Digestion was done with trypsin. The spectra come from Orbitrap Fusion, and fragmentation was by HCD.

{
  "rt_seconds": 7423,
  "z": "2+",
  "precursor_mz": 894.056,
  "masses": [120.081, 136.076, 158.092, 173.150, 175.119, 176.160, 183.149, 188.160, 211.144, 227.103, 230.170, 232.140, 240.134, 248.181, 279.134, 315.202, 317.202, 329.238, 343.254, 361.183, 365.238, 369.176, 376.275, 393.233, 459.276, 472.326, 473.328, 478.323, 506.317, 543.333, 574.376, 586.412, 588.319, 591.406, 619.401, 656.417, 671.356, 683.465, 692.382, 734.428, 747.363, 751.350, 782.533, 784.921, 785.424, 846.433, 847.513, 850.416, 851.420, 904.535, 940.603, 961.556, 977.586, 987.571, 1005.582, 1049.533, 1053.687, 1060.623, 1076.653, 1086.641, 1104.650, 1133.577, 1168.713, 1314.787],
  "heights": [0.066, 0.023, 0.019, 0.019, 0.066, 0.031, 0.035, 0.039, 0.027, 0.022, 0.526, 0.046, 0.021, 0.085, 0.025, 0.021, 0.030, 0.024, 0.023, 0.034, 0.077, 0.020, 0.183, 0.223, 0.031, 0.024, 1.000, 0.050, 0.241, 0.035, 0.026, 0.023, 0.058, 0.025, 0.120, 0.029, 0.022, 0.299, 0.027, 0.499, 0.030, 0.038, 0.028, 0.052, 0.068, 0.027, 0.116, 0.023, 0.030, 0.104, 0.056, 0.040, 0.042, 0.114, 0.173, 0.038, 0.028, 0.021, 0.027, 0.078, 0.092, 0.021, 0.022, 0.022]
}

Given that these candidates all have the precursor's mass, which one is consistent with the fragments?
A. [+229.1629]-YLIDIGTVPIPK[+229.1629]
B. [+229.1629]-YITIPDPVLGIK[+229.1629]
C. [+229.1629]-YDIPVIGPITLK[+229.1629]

(A)

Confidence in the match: 0.99
Assignments:
* 136.076 = immonium Y
* 183.149 = int PI-CO
* 211.144 = int PI
* 230.170 = tag ion
* 365.238 = a1+
* 376.275 = y1+
* 393.233 = b1+
* 473.328 = y2+
* 478.323 = a2+
* 506.317 = b2+
* 586.412 = y3+
* 591.406 = a3+
* 619.401 = b3+
* 683.465 = y4+
* 734.428 = b4+
* 782.533 = y5+
* 847.513 = b5+
* 904.535 = b6+
* 940.603 = y7+
* 977.586 = a7+
* 987.571 = b7-H2O+
* 1005.582 = b7+
* 1053.687 = y8+
* 1076.653 = a8+
* 1086.641 = b8-H2O+
* 1104.650 = b8+
* 1168.713 = y9+
* 1314.787 = b10+